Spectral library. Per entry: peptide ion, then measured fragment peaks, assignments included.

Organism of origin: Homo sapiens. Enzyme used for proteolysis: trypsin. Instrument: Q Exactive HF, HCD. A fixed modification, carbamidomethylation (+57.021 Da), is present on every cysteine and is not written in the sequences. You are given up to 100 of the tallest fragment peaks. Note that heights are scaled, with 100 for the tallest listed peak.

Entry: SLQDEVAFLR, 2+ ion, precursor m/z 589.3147
110.0716 16
112.0872 2 imm(R-NH3)
116.0710 3
120.0809 22 imm(F)
128.1065 3
129.0998 3
129.1103 46
130.0654 3
132.0809 3
136.0756 18
143.1183 4
146.0602 7
146.1370 3
153.1015 3
155.0811 3
157.0969 3
157.1334 4
158.0923 5 y1-NH3+
159.0916 20
173.0927 3
173.1284 100 a2+
175.1189 35 y1+
183.1134 3 b2-H2O+
185.0925 3
185.1290 4
187.1440 9
188.0707 43
190.0531 4
198.0880 3
199.0709 3
201.0882 10
201.1055 3
201.1231 24 b2+
205.0972 27
215.1388 5
219.1493 2
226.0821 5
227.0663 6 internal DE-H2O
233.1656 4 internal FL-CO
242.1505 4 internal LQ
243.1090 3
244.0928 11 internal QD
245.0766 3 internal DE
259.2206 8
261.1617 4 internal FL
271.1754 6 y2-NH3+
272.1242 5
272.1728 6
276.1343 16
287.2171 3
288.2021 9 y2+
301.7603 3
302.1511 4
314.1402 2
355.1234 3 internal QDE-H2O
356.1106 6
370.2535 3
373.1354 4 internal QDE
380.1676 3
382.6825 5
409.1727 3
417.1888 2
418.2454 3 y3-NH3+
427.1838 5 b4-NH3+
435.2725 18 y3+
451.2291 4
455.1754 3
475.2194 3
480.2517 16 y8-H2O++
499.2425 3
503.2922 2
506.3088 37 y4+
526.2123 3
527.2341 12
570.2863 3
571.2831 3
574.3324 3
580.2800 3
605.3768 27 y5+
631.2688 4
662.3057 3
667.3016 10
690.2980 20
715.4052 4
734.4197 28 y6+
755.3885 2
764.3561 19
775.3922 5
785.3687 3
803.3798 15
849.4456 51 y7+
851.3915 19
852.3828 3
862.4667 3
917.4979 4
959.4877 8 y8-H2O+
960.4788 19 y8-NH3+
963.5183 4
964.4764 7
977.5047 35 y8+
Chance of being right: 99%

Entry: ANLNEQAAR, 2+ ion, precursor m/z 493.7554
110.0715 91
112.3494 12
129.1105 81
136.2878 12
141.0658 23
158.0928 22 a2+
169.0611 37 b2-NH3+
175.1195 100 y1+
180.2433 11
186.0878 80 b2+
200.1396 17
217.1742 28
223.5338 44
245.1681 12
246.1561 24 y2+
286.1505 14
301.7548 16
317.1939 24 y3+
338.2051 42
371.2055 31
377.2148 15
382.2292 18
416.3950 28
429.2733 17
434.2726 65
445.2529 24 y4+
476.2919 53
477.2870 18
545.2703 15
546.2729 15
556.2886 13 y5-H2O+
574.2964 36 y5+
604.3414 42
610.2695 16
688.3373 71 y6+
719.3936 24
741.3937 34
801.4218 39 y7+
939.7335 14
Chance of being right: 99%

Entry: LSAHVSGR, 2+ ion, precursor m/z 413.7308
110.0715 100 imm(H)
110.0803 5
112.0874 9 imm(R-NH3)
115.0866 6
117.3443 4
119.0816 5
120.0809 20
128.7124 5
129.0659 6
129.1102 45
131.0811 5
136.0758 29
138.0661 6
141.1030 5
142.7348 4
151.9723 5
155.0942 5
156.0780 7
157.0600 5
158.0927 9 y1-NH3+
159.1136 4
166.0612 5
169.0968 6
173.1290 8 a2+
175.1189 44 y1+
178.1339 7
181.1089 6 internal AH-CO
183.1129 12 b2-H2O+
201.1233 5 b2+
207.1126 11
209.1039 6 internal AH
211.1183 8
215.1146 6 y2-NH3+
219.1498 6
223.1559 8
223.5594 10
232.1405 9 y2+
239.1143 6
246.1562 5
251.1504 10
259.2216 7
278.1533 21 y5++
301.1316 5
301.7589 6
304.6628 4 y6-H2O++
313.6726 10 y6++
319.1726 27 y3+
321.1768 4
343.2096 17
357.1859 12 y7++
391.1913 6
396.2018 21
402.2482 6
417.0171 5
417.0814 5
418.2392 38 y4+
432.2131 5
454.2138 5
472.2470 9
480.2673 9
543.2906 5
555.3033 14 y5+
570.8366 7
576.2949 7
577.2830 13
591.3126 8
626.3359 14 y6+
640.3351 8
662.3437 6
690.3507 8
713.3619 13 y7+
724.3802 5
770.3622 5
Chance of being right: 99%

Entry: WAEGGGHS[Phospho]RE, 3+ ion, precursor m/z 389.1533
110.0720 7 imm(H)
115.0549 2
117.0581 2
118.0658 2
129.1030 6
130.0658 12
130.0868 2
131.0822 11
132.0814 29
142.0658 4
144.0813 4
147.1134 2
155.0823 5
158.0970 7
159.0770 5
159.0923 62 imm(W)
160.0764 8
167.0560 1
169.0613 2
170.0607 100
173.0927 22 internal AE-CO
175.1195 3
185.1083 3
187.0873 2
199.0722 2
201.0878 14 internal AE
213.1030 14
218.1506 1
223.0643 3
230.1296 8 a2+
241.0979 11
255.6255 12 y4-H3PO4++
258.1094 2 internal AEG
258.1248 2 b2+
272.1727 5
276.6366 2
284.1362 6 y5-H3PO4++
299.0626 2
302.7146 1
304.1627 4 y2+
304.6140 5 y4++
306.4657 2
307.8043 3
312.6469 8 y6-H3PO4++
323.1474 1
325.6252 2
332.1525 11
333.1245 3 y5++
334.4600 1
340.2047 3
340.2174 4
340.4636 5
341.1579 44 y7-H3PO4++
341.4869 2
344.8160 2
350.1636 3
350.8188 20
356.8225 6
356.8745 2
361.6354 6 y6++
371.2307 1
373.1841 13 y3-H3PO4+
374.1607 2
376.6770 3
380.1606 4
381.1421 3 y7-H2O++
383.4780 23 p-NH3+++
392.1689 2
396.6741 53
401.6849 3
405.6794 21 y8-H3PO4++
410.6714 2
411.6306 2
414.6847 2
419.6767 2
420.1649 1
423.1874 8
425.6650 2
429.1485 2
432.1932 5
441.1982 37 y9-H3PO4++
445.6625 14 y8-H2O++
446.1903 1
450.2030 3
451.1828 3
454.6678 5 y8++
460.1871 4
468.7013 4
471.1609 3 y3+
490.1866 12 y9++
510.2435 6 y4-H3PO4+
567.2656 6 y5-H3PO4+
624.2872 6 y6-H3PO4+
663.2974 2
664.2818 2
681.3087 34 y7-H3PO4+
699.3192 2
779.2856 7 y7+
792.3401 2
810.3518 2 y8-H3PO4+
Chance of being right: 99%

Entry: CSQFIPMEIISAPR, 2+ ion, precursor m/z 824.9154
110.0716 5
112.6120 4
120.0810 8 imm(F)
129.0661 2
129.1103 37
133.0433 5 a1+
136.0756 8
146.1367 3
155.0814 3
158.0927 3 y1-NH3+
169.1335 12
175.1191 13 y1+
183.1496 3 internal IP-CO
185.0922 3
187.1442 3
197.1284 14
211.1442 2 internal IP
215.1390 7
216.0981 5 internal SQ
248.0700 4 b2+
259.2207 9
262.1510 10
272.1723 5 y2+
276.1330 3 internal QF
285.1631 2
287.2162 5
288.2057 2
310.2119 3
325.1865 5
335.1502 3
343.2108 2 y3+
358.1149 10 b3-H2O+
359.1072 2 b3-NH3+
363.1659 3 internal SQF
376.1284 24 b3+
388.2656 3
389.2188 2 internal QFI
398.1694 2
415.1933 2
430.2418 3 y4+
445.2847 3
471.2257 4 internal IPME
495.2026 8 a4+
505.1836 3 b4-H2O+
506.1716 3 b4-NH3+
523.1960 18 b4+
530.3755 2
535.2277 4
543.3250 3 y5+
553.2899 2
554.2701 2
571.2919 7
575.3180 2
578.2512 3
591.2623 2
608.2916 3
626.3616 2
636.2838 2 b5+
656.4076 6 y6+
660.8590 3
679.2996 12
687.4175 4
726.2650 3
735.3406 6
746.4162 2
747.4194 3
748.4296 4
778.3677 10
781.4306 3
785.4520 2 y7+
862.4835 3
864.3791 4 b7+
891.4519 15
894.4897 4
897.5471 3
920.4362 2
977.5212 2
994.5383 3
995.5380 7 y9-H2O+
1004.5349 8
1011.4657 2
1013.5444 100 y9+
1077.5775 2
1078.5867 3
1098.4899 3
1105.5709 2
1106.5802 3
1123.5931 6
1124.5979 8
1126.6260 12 y10+
1195.5342 4
1223.6587 2
1252.5557 4
1273.6935 8 y11+
1301.7036 2
1302.7083 6
1319.7212 5
1320.7213 13
1323.5970 3
1422.7117 2
Chance of being right: 99%